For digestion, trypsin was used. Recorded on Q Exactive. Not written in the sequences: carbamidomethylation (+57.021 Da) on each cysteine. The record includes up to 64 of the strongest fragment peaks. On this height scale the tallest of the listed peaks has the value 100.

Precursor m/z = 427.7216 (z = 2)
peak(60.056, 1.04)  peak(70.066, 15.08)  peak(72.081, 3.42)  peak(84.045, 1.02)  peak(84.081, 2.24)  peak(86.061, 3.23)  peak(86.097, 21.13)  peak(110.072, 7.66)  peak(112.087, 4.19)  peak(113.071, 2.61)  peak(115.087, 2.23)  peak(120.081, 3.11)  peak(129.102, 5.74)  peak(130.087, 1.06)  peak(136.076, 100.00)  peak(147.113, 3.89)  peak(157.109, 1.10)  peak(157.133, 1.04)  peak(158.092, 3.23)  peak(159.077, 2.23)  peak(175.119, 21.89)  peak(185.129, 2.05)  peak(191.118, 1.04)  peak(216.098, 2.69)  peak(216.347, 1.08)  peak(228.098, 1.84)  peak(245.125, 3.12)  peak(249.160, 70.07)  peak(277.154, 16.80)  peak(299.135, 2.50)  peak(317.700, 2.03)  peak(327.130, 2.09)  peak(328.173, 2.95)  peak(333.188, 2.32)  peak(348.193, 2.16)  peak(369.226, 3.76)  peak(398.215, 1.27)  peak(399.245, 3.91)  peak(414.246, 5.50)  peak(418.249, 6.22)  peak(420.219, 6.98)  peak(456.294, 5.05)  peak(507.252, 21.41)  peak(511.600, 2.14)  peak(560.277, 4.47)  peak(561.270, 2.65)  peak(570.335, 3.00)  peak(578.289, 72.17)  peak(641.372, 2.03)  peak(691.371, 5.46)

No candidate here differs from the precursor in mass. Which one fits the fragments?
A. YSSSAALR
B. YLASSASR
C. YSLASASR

The answer is B.

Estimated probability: 0.99
Peaks accounted for: 86.097 -> immonium L/I; 112.087 -> immonium R-NH3; 136.076 -> immonium Y; 157.109 -> y1-H2O; 157.133 -> internal LA-CO; 158.092 -> y1-NH3; 159.077 -> internal AS; 175.119 -> y1; 185.129 -> internal LA; 245.125 -> y2-NH3; 249.160 -> a2; 277.154 -> b2; 333.188 -> y3; 348.193 -> b3; 420.219 -> y4; 507.252 -> y5; 560.277 -> y6-H2O; 578.289 -> y6; 691.371 -> y7